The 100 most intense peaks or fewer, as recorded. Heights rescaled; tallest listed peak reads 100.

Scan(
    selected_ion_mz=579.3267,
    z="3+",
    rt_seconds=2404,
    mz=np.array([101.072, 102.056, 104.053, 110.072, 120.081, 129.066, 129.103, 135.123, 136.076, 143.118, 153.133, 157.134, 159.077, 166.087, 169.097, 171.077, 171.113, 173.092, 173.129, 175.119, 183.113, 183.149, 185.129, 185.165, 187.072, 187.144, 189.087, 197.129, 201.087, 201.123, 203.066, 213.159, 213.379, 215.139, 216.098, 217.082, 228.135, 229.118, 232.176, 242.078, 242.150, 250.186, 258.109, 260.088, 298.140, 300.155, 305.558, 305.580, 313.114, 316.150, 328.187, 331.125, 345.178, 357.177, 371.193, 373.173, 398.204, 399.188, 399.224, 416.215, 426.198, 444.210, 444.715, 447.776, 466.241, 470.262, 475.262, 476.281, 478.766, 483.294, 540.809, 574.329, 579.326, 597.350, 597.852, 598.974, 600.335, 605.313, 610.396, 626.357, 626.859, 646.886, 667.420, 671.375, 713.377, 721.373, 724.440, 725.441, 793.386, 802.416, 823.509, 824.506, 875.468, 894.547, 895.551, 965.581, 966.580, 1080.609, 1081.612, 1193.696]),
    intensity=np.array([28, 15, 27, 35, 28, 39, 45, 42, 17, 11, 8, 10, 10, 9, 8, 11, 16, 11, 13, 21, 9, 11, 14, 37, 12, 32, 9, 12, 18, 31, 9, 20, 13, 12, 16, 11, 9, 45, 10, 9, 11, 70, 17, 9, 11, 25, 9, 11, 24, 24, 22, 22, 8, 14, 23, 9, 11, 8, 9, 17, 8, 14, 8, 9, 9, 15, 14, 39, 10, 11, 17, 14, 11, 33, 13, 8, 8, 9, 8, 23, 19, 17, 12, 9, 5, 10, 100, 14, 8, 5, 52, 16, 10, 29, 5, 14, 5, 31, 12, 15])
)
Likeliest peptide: AGSDLVLDAAVGGK[Label:13C(6)]PEPK[Label:13C(6)]
How sure: confident
Other possibilities: none found
Modified residues: a heavy SILAC label on K14 and a heavy SILAC label on K18; Bond coverage: 15 of 17; Taxon: Mus musculus
Matched peaks: 101.07 = a2, 102.06 = imm E, 129.07 = b2, 135.12 = y1-H2O, 153.13 = y1, 216.10 = b3, 228.14 = internal-AVG, 232.18 = y2-H2O, 242.08 = internal-GSD-H2O, 242.15 = internal-AAV, 250.19 = y2, 258.11 = internal-DAA, 260.09 = internal-GSD, 298.14 = internal-SDL-H2O, 300.16 = internal-LDA, 313.11 = b4-H2O, 316.15 = internal-SDL, 328.19 = internal-DLV, 331.13 = b4, 357.18 = internal-DAAV, 371.19 = internal-LDAA, 373.17 = internal-GSDL, 399.22 = internal-VLDA, 416.22 = a5, 426.20 = b5-H2O, 444.21 = b5, 447.78 = y9^2, 476.28 = y4, 483.29 = y10^2, 540.81 = y11^2, 579.33 = precursor^3, 597.35 = y12^2, 597.85 = y12^2 isotope, 610.40 = y5, 646.89 = y13^2, 667.42 = y6, 724.44 = y7, 725.44 = y7 isotope, 823.51 = y8, 824.51 = y8 isotope, 894.55 = y9, 895.55 = y9 isotope, 965.58 = y10, 966.58 = y10 isotope, 1080.61 = y11, 1081.61 = y11 isotope, 1193.70 = y12

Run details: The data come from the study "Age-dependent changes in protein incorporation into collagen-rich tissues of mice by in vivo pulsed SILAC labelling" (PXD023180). The sample was taken from Mus musculus. Sample conditions: treatment: pulsed SILAC heavy lysine diet. Proteolysis was carried out with trypsin. MS2 fragmentation method: HCD.